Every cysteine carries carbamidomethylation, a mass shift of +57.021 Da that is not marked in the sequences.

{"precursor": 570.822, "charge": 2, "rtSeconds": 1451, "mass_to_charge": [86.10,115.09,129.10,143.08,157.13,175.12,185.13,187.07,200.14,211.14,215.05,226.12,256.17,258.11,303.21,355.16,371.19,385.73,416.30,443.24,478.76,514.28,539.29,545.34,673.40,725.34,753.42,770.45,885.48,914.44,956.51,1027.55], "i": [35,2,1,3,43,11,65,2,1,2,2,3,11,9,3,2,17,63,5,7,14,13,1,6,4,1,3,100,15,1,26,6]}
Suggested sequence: LAADPQELKR
Assignment confidence: 99%
Mods: none
Intensity explained: 98%
Neutral mass: 1139.629 Da
Residues the ladder does not order: none
Annotation: 175.12 -> y(1); 303.21 -> y(2); 416.30 -> y(3); 545.34 -> y(4); 673.40 -> y(5); 770.45 -> y(6); 385.73 -> y(6)(2+); 885.48 -> y(7); 443.24 -> y(7)(2+); 956.51 -> y(8); 478.76 -> y(8)(2+); 1027.55 -> y(9); 514.28 -> y(9)(2+); 185.13 -> b(2); 256.17 -> b(3); 371.19 -> b(4); 725.34 -> b(7); 753.42 -> y(6)-NH3; 157.13 -> a(2); 115.09 -> AA-CO internal; 143.08 -> AA internal; 187.07 -> AD internal; 226.12 -> PQ internal; 258.11 -> QE internal; 355.16 -> PQE internal; 86.10 -> immonium L/I

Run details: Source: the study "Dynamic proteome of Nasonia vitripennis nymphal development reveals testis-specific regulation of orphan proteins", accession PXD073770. Biological source: Nasonia vitripennis. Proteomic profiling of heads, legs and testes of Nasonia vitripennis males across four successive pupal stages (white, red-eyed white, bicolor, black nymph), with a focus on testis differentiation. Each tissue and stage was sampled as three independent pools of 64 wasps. The protease here was trypsin. The instrument in this experiment was Q Exactive HF.